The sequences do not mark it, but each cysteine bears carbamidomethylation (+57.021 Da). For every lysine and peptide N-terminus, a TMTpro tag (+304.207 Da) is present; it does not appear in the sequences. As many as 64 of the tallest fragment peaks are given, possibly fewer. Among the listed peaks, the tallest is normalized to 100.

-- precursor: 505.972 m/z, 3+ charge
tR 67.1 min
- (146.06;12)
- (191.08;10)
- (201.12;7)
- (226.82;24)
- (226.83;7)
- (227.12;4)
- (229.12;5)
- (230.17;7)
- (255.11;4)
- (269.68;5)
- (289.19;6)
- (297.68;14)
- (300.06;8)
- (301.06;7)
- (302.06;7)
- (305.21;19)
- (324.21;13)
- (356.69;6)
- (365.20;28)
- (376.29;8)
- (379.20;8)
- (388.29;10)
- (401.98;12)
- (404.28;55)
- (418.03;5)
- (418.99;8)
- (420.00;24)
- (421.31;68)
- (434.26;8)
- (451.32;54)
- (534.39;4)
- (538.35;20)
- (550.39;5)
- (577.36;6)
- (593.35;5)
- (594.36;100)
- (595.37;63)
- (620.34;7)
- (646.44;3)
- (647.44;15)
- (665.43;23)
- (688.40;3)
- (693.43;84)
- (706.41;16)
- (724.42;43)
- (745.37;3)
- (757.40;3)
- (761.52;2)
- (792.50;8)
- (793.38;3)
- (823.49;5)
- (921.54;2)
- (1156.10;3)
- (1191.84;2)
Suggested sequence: VW(kyn)VVEGSK (confidence 90%)
PTMs: oxidation to kynurenine on W2
Molecular formula: C57[13C]14H116N12[15N]4O19
Theoretical neutral mass: 1514.8954 Da
Matched intensity: 60%
Precursor neutral mass: 1514.894 Da
Residues whose order the peaks leave open: none
Peak labels:
201.12  internal VE-CO
229.12  internal VE
269.68  y2++
289.19  y3-H2O++
305.21  intact tag
376.29  a1
404.28  b1
451.32  y1
538.35  y2
577.36  y3-H2O
594.36  b2
595.37  y3
665.43  a3
693.43  b3
706.41  y4-H2O
724.42  y4
792.50  b4
823.49  y5
921.54  b5

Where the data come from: Protease for the digest: trypsin. The data come from Orbitrap Fusion Lumos.